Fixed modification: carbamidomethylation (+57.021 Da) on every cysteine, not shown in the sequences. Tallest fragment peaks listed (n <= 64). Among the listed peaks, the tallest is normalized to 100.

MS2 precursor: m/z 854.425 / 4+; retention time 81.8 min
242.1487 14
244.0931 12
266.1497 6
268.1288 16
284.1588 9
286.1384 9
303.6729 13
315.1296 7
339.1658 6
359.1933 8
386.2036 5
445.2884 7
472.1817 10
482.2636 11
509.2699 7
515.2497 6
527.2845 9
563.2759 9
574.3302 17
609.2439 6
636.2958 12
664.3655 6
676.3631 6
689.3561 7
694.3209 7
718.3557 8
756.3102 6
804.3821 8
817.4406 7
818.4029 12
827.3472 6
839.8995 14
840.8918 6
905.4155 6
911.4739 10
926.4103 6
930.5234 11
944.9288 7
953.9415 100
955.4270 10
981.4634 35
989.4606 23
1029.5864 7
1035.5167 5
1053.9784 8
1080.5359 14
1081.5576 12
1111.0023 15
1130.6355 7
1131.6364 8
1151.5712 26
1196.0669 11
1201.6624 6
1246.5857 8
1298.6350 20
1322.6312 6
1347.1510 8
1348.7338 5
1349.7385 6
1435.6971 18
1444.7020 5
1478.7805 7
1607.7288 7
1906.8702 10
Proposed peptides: {"VAAPSTPVSITGLNEAPMAGDHFAVYEDEKAAR": 0.99}
Modifications: none
Calculated mass: 3413.6562 Da
Bond coverage: 20 of 32
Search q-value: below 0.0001
From protein: Translation initiation factor IF-2 (infB, Q8DVP9)
Position in protein: 648-680
Species: Streptococcus mutans
Neutral mass: 3413.671 Da
Residues whose order the peaks leave open: V1-A3, P4-T6, P7-I10, G12-L13, G20-D21, K30-R33
Ion assignments: 445.29 = y_4, 574.33 = y_5, 689.36 = y_6, 818.40 = y_7, 981.46 = y_8, 1080.54 = y_9, 1151.57 = y_10, 1298.64 = y_11, 1435.70 = y_12, 718.36 = y_12^2+, 1607.73 = y_14, 804.38 = y_14^2+, 839.90 = y_15^2+, 905.42 = y_16^2+, 1906.87 = y_17, 953.94 = y_17^2+, 636.30 = y_17^3+, 989.46 = y_18^2+, 1053.98 = y_19^2+, 1111.00 = y_20^2+, 1196.07 = y_22^2+, 1246.59 = y_23^2+, 1444.70 = y_27^2+, 242.15 = b_3, 527.28 = b_6, 944.93 = y_17-H2O^2+, 509.27 = b_6-H2O, 244.09 = int(NE), 266.15 = int(PVS-H2O), 268.13 = int(PST-H2O), 284.16 = int(PVS), 286.14 = int(PST), 315.13 = int(NEA), 359.19 = int(SITG), 386.20 = int(TGLN), 482.26 = int(PSTPV), 609.24 = int(PMAGDH)

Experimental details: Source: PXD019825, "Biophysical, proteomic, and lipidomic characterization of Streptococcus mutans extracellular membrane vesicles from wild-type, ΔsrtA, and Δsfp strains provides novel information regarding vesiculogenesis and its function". Source species: Streptococcus mutans serotype C. Sample details: material: cytoplasmic membrane; medium: Terleckyj defined medium; genotype: wild type. Proteolytic enzyme: trypsin. The mass spectrometer was Q Exactive HF.